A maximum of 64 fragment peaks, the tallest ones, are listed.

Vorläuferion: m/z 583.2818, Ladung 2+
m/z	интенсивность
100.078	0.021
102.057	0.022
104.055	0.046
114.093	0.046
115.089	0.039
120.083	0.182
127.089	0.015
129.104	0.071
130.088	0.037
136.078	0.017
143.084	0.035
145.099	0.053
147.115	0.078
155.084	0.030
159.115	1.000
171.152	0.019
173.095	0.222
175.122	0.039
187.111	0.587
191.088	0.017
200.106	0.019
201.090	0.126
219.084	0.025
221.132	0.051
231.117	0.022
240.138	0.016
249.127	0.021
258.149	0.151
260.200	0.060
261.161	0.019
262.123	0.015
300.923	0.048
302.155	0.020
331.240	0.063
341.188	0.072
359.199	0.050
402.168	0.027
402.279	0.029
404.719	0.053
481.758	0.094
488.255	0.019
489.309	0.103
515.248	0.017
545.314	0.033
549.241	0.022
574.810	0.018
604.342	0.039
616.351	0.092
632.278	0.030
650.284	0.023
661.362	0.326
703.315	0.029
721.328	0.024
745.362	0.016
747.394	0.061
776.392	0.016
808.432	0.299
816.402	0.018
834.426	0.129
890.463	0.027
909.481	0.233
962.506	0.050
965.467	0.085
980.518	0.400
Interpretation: AEMSMAQLER
Est. probability: 0.99
Modified residues: none
Elemental formula: C46H80N14O17S2
Theoretical neutral mass: 1164.5267 Da
Matched intensity: 15%
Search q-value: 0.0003
Protein's organism: Brochothrix thermosphacta
Precursor neutral mass: 1164.549 Da
Peak labels: 102.057: imm E, 104.055: imm M, 173.095: a(2)+, 175.122: y(1)+, 201.090: b(2)+, 545.314: y(4)+, 616.351: y(5)+, 747.394: y(6)+, 834.426: y(7)+, 965.467: y(8)+
Probable co-eluting peptide: SVATFGDSAALK [z=2] - 147.115: y(1)+, 187.111: b(2)+, 258.149: b(3)+, 260.200: y(2)+, 331.240: y(3)+, 359.199: b(4)+, 402.279: y(4)+, 489.309: y(5)+, 604.342: y(6)+, 661.362: y(7)+, 808.432: y(8)+, 909.481: y(9)+, 980.518: y(10)+

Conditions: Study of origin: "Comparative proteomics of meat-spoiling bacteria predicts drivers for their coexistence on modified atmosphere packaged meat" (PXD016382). Protein cleavage by trypsin. Acquisition: HCD on Q Exactive HF-X.